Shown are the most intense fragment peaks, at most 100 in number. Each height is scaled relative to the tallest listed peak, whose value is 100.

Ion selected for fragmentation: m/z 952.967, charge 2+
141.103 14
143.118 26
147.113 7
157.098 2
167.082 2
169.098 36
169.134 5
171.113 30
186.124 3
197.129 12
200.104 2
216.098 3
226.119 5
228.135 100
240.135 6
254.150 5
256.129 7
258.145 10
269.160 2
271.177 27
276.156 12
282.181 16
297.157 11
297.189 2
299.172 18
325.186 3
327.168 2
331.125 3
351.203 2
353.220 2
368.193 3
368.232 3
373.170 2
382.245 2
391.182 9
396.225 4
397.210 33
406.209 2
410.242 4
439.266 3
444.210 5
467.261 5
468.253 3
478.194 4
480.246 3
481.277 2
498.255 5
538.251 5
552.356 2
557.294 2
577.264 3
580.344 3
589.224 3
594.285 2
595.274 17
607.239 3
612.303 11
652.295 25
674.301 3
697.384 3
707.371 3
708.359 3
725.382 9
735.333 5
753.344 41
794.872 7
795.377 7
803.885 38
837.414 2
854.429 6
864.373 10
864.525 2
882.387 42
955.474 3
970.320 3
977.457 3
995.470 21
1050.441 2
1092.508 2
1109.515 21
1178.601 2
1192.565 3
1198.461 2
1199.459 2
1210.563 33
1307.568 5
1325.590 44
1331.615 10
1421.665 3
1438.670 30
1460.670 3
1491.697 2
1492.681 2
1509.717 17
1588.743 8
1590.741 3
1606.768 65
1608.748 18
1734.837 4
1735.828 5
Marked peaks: 141.103 internal AP-28, 143.118 a2, 147.113 y1, 157.098 internal VG, 169.098 internal AP, 171.113 b2, 216.098 internal TN, 226.119 internal GAP, 228.135 b3, 240.135 internal APA, 258.145 y2-18, 271.177 a4, 276.156 y2, 282.181 internal PAL, 297.157 internal GAPA, 299.172 b4, 325.186 internal VGAP, 331.125 internal DTN, 353.220 internal APAL, 368.232 a5, 373.170 y3-18, 391.182 y3, 396.225 b5, 397.210 internal PALD, 439.266 a6, 444.210 internal LDTN, 467.261 b6, 498.255 internal PALDT, 538.251 y4, 552.356 a7, 577.264 y5-18, 580.344 b7, 595.274 y5, 612.303 internal PALDTN, 652.295 y6, 735.333 y7-18, 753.344 y7, 794.872 y15-18^2+, 795.377 y15-17^2+, 803.885 y15^2+, 864.373 y8-18, 882.387 y8, 977.457 y9-18, 995.470 y9, 1109.515 y10, 1210.563 y11, 1307.568 y12-18, 1325.590 y12, 1438.670 y13, 1491.697 y14-18, 1492.681 y14-17, 1509.717 y14, 1588.743 y15-18, 1606.768 y15, 1734.837 y17, 1735.828 y17 isotope
Peptide candidates:
* AVGAPALDTNIETGGFDEK [99%]
Theoretical neutral mass: 1903.9163 Da
Share of listed intensity explained: 84%
Protein: Plasma membrane ATPase (FUG_LOCUS580709, A0A4E9ERX9)
Taxon: Gibberella zeae

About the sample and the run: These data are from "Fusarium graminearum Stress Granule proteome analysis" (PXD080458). This one is from Fusarium graminearum. Conditions of this sample: extract: stress granule-enriched fraction. The proteins had been digested by trypsin. Measurements were performed with Q Exactive as the instrument.